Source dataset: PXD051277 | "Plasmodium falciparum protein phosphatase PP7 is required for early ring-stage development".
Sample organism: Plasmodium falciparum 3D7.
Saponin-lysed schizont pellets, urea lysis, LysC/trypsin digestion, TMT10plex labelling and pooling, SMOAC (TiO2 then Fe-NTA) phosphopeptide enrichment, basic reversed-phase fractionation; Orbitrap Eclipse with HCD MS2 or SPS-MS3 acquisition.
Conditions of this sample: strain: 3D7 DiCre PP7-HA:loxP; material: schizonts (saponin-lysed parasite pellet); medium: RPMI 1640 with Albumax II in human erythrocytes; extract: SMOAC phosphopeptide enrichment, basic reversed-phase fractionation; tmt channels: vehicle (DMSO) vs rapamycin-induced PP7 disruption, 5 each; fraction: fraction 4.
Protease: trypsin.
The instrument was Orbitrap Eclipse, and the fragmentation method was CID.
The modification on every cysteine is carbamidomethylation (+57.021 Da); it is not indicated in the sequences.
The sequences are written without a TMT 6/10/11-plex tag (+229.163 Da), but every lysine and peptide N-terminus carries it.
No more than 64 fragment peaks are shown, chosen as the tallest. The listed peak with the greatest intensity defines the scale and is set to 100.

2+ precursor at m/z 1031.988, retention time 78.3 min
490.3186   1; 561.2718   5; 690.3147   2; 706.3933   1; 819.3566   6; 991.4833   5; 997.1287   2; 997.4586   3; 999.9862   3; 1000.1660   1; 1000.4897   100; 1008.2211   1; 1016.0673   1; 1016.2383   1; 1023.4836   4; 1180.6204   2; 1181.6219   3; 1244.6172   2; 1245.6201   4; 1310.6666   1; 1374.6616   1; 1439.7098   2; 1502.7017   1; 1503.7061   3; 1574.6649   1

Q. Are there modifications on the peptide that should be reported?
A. The answer is yes: oxidation on M8.

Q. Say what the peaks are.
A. 490.3186 y2, 561.2718 b3, 690.3147 b4, 706.3933 y4, 819.3566 b5, 999.9862 prec-CH4SO^2, 1000.4897 y6, 1023.4836 prec-NH3^2, 1180.6204 y8-CH4SO, 1244.6172 y8, 1502.7017 y10

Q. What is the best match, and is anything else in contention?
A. ESDEEPFM[Oxidation]FSENK
How sure: confident

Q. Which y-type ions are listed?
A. y2, y4, y6, y8 and y10.

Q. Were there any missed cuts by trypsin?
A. Missed cleavages: none.

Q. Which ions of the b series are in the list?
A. b3, b4 and b5.

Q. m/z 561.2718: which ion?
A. m/z: 561.2718 | Ion: b3 | Description: the first 3 residues (ESD), charge 1+